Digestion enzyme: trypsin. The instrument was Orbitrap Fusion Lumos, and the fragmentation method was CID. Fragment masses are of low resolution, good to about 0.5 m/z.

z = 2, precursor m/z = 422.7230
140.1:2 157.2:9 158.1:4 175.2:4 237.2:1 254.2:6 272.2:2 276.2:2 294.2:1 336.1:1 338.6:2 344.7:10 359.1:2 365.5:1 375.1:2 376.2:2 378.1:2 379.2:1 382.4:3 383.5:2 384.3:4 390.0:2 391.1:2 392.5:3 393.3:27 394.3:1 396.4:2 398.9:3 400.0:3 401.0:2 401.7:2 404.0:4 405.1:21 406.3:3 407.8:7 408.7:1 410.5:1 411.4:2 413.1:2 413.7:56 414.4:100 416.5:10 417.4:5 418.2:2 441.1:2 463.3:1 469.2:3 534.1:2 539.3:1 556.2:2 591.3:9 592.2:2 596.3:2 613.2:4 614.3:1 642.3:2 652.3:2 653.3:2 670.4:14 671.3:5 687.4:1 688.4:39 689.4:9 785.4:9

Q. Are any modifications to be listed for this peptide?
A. No.

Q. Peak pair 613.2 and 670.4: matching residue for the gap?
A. Delta = 57.2; match: glycine (G) (residue mass 57.0).

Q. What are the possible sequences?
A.
1) RPGASSGGR	99%

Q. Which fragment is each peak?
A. {"413.7": "prec-H2O++", "688.4": "y8+", "670.4": "b8+", "344.7": "y8++", "689.4": "y8+ isotope", "591.3": "y7+", "157.2": "y1-H2O+", "254.2": "b2+", "613.2": "b7+", "175.2": "y1+", "469.2": "b5+", "556.2": "b6+", "653.3": "b8-NH3+", "359.1": "y4-NH3+", "376.2": "y4+", "652.3": "b8-H2O+", "592.2": "y7+ isotope", "614.3": "b7+ isotope"}

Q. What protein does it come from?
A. Transmembrane protein 214 (Tmem214, Q8BM55), residues 19 to 27.

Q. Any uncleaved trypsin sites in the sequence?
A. No missed sites.